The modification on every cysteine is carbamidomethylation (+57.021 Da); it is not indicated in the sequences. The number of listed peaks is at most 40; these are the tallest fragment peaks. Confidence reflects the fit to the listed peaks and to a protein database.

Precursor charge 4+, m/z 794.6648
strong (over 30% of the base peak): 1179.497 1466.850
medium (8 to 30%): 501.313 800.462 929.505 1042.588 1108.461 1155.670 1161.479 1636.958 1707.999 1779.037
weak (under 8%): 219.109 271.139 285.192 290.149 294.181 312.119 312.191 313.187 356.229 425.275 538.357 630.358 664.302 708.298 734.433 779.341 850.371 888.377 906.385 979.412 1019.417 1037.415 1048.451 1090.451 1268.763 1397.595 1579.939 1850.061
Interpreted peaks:
1466.850 → y13
1179.497 → b11
1155.670 → y10
929.505 → y8
1042.588 → y9
800.462 → y7
1636.958 → y15
1108.461 → b10
1779.037 → y17
1707.999 → y16
501.313 → y4
1161.479 → b11-H2O
630.358 → y5
425.275 → internal-IPTI
1090.451 → b10-H2O
1850.061 → y18
1268.763 → y11
1037.415 → b9
312.191 → internal-IPT
290.149 → internal-AAF
294.181 → internal-IPT-H2O
888.377 → b8-H2O
1579.939 → y14
271.139 → internal-AAAG
906.385 → b8
313.187 → internal-AAGI
538.357 → internal-PTILI
1397.595 → b13
312.119 → b3-H2O
1019.417 → b9-H2O
Sequence: EAEADKDFMAAFAAAGIPTILIEGIEPTRK [almost certain, 99%]
PTMs: none; Formula: C142H227N35O45S; Calculated monoisotopic mass: 3174.6271 Da; Mass error: +0.9 ppm; Matched intensity: 90%; Backbone bonds with an ion: 17 of 29; Organism: Sordaria macrospora

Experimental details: The sample was taken from Sordaria macrospora. Sample conditions: strain: R19027 (wild type); genotype: wild type; genome: PRJNA391581; material: mycelium; time: 7 days; medium: BMM liquid medium; method: trypsin digestion, pH 8. Proteolysis: trypsin.